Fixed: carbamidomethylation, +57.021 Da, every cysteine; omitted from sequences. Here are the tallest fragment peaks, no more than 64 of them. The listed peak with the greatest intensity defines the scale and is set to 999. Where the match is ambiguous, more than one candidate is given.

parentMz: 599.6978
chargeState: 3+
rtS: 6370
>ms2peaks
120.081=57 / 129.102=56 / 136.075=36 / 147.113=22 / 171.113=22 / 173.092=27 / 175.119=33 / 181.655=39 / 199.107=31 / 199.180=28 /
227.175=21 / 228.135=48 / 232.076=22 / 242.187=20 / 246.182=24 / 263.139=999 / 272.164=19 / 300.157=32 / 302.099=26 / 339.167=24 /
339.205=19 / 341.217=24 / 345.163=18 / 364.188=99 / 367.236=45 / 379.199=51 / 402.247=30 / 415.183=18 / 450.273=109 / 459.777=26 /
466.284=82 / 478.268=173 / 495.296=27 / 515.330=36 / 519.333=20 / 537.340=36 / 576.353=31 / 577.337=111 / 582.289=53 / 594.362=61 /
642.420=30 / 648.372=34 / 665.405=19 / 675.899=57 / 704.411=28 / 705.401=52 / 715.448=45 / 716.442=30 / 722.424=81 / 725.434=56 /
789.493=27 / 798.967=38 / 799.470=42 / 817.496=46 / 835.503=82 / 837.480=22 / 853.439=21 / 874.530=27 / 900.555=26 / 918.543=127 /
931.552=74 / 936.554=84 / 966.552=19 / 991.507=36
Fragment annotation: 175.12 [y1], 228.14 [b2], 341.22 [b3], 466.28 [y8²⁺], 931.55 [y8]
Ranking:
1. LNLLADLLPPLSHKPR | strong, 90%
Formula: C83H141N23O21
Bonds covered: 4 of 15
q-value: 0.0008
Protein match: Uncharacterized protein Rv2000 (Rv2000, P9WLN7)

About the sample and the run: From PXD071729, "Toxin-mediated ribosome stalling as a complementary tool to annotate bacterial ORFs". The specimen is from Mycobacterium tuberculosis H37Rv. Enzyme used for proteolysis: trypsin. The data come from Orbitrap Eclipse.